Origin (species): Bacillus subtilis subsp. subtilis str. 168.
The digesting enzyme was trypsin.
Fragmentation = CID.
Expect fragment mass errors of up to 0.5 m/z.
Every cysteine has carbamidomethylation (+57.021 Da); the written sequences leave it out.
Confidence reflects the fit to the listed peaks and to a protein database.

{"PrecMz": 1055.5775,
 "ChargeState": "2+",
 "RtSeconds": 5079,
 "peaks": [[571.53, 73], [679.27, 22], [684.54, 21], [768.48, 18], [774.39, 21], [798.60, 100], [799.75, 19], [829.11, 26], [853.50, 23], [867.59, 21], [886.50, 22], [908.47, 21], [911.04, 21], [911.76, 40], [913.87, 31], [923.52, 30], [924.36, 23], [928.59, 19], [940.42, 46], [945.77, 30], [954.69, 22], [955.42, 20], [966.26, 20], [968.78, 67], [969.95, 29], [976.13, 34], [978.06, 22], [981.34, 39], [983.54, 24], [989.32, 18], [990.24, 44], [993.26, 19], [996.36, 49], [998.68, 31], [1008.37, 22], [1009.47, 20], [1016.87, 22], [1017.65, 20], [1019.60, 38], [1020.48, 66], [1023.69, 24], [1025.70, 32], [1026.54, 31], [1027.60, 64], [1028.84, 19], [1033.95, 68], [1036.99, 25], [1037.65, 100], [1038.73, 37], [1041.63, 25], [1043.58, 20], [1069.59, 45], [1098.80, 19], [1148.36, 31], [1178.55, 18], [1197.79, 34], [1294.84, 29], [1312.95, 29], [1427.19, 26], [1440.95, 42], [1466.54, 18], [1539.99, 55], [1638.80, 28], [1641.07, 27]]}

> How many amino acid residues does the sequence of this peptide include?
Residue count: 21.

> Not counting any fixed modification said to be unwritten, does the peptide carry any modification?
No, none to report.

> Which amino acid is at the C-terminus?
Leucine or isoleucine, written L/I.

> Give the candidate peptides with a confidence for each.
  VAAVEAEGDAQTGINIVLRAL | almost certain, 99%

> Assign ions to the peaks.
  571.53 y5
  684.54 y6
  798.60 y7
  911.76 y8
  968.78 y9
  1197.79 y11
  1440.95 y14
  1641.07 y16
  1041.63 b11
  1539.99 b16
  954.69 b19 2+
  990.24 b20 2+
  1023.69 b11-H2O
  1294.84 b14-H2O
  799.75 y7 13C
  969.95 y9 13C

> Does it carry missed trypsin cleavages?
1 left uncut: after R19.

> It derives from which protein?
Chaperonin GroEL (groEL, P28598), residues 424 to 444.

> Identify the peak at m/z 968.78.
m/z 968.78 represents y9, namely the last 9 residues (GINIVLRAL), charge 1+.

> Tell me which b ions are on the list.
b11, b16, b19 and b20.